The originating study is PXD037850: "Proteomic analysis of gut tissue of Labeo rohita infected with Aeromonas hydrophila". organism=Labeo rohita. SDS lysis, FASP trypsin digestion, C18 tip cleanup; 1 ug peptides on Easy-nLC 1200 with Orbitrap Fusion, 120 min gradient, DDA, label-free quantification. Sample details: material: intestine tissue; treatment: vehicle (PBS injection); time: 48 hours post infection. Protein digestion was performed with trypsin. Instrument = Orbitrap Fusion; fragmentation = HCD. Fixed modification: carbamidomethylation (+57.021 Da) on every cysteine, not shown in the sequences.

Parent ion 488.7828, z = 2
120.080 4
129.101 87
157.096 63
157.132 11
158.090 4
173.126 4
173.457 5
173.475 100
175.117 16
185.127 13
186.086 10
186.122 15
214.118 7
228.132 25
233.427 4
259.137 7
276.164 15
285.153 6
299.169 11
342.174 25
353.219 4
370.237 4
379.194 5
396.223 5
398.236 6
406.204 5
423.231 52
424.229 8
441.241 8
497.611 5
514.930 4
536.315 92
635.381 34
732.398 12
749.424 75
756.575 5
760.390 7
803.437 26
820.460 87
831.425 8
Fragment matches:
175.12: y(1) +R
276.16: y(2) +T
423.23: y(3) +F
536.32: y(4) +L
635.38: y(5) +V
749.42: y(6) +N
820.46: y(7) +A
157.10: b(1) +(carb)-L
228.13: b(2) +A
342.17: b(3) +N
441.24: b(4) +V
158.09: y(1)-NH3
259.14: y(2)-NH3
406.20: y(3)-NH3
732.40: y(6)-NH3
803.44: y(7)-NH3
129.10: a(1)
186.09: int. AN
186.12: int. NV-CO
214.12: int. NV
285.15: int. ANV
398.24: int. ANVL
120.08: immonium F
Interpretation: (carb)-LANVLFTR, probability 90%
Elemental formula: C44H73N13O12
Monoisotopic mass: 975.5502 Da
Precursor error: +0.9 ppm